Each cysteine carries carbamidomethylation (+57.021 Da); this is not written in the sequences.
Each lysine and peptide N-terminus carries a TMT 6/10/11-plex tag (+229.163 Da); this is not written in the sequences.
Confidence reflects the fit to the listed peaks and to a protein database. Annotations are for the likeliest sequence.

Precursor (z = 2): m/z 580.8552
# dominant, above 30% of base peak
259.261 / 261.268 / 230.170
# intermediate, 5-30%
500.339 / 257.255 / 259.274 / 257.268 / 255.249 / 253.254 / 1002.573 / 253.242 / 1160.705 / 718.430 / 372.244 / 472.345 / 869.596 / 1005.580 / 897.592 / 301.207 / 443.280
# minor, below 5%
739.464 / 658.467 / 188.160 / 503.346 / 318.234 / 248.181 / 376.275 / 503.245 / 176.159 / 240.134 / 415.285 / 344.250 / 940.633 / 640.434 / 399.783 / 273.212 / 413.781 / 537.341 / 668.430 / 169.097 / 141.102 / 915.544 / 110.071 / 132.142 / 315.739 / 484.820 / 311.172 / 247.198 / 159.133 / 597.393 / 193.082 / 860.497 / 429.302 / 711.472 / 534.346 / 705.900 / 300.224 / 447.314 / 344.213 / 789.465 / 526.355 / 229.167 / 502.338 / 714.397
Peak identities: tag ion = 230.170, a1 = 273.212, b1 = 301.207, a2 = 344.250, b2 = 372.244, y1 = 376.275, a3 = 415.285, y2-18 = 429.302, b3 = 443.280, y2 = 447.314, y3 = 534.346, b6 = 714.397, y5 = 718.430, y6 = 789.465, y7 = 860.497, parent = 1160.705
Possible peptides:
- AAAPSSAK (90%)
Calculated monoisotopic mass: 1159.6967 Da
Explained intensity: 17%
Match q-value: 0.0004
Precursor neutral mass: 1159.696 Da
Order not shown by the fragments: P4-S5

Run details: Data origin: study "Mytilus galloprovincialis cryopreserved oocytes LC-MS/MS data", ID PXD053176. Species: Mytilus galloprovincialis. Conditions of this sample: material: oocytes; multiplexed conditions: seawater control, DMSO 1.5 M, ethylene glycol 1.5 M, each cryoprotectant with flash freezing or monitored slow freezing; fraction: 5. The proteins had been digested by trypsin. Instrument: LTQ Orbitrap Elite.